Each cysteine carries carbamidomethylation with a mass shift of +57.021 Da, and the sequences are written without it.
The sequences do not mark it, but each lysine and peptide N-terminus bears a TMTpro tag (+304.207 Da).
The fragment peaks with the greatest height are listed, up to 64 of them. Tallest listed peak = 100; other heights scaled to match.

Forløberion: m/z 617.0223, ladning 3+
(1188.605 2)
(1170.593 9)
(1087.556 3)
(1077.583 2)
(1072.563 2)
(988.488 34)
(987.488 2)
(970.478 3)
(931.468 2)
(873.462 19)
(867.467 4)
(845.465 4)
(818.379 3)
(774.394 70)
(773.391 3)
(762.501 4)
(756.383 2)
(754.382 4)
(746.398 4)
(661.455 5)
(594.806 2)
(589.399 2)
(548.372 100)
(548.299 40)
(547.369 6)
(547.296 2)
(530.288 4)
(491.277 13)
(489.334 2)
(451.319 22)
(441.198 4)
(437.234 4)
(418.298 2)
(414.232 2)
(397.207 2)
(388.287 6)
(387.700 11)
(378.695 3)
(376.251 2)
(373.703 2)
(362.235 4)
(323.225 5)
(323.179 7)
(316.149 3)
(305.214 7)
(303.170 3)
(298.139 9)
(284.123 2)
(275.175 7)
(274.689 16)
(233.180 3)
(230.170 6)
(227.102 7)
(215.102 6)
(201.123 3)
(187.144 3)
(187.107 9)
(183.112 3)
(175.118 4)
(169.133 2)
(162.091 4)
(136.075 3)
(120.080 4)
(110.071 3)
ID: GEGPEVDVTLPK (0.99)
Chemical formula: C70[13C]14H139N15[15N]4O26
Precursor error: -2.1 ppm
From protein: Neuroblast differentiation-associated protein AHNAK (AHNAK, Q09666)
Position in protein: 3617-3628
Species: Homo sapiens
Precursor neutral mass: 1848.045 Da
Peak assignments: 548.372: y2, 774.394: b5, 548.299: b3, 988.488: b7, 451.319: y1, 873.462: b6, 274.689: y2^2+, 491.277: b2, 298.139: DVT-H2O internal, 187.107: VD-CO internal, 1170.593: b9-H2O, 305.214: tag ion, 227.102: PE internal, 215.102: VD internal, 661.455: y3, 845.465: a6, 762.501: y4, 441.198: PEVD internal, 530.288: b3-H2O, 746.398: a5, 362.235: b1, 316.149: DVT internal, 183.112: VT-H2O internal, 201.123: VT internal, 1087.556: b8, 970.478: b7-H2O, 756.383: b5-H2O, 284.123: EGP internal, 1188.605: b9

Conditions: The sample analysed here came from Homo sapiens. Enzyme used for proteolysis: trypsin. Mass spectrometer: Orbitrap Exploris 480. Fragmentation method: HCD.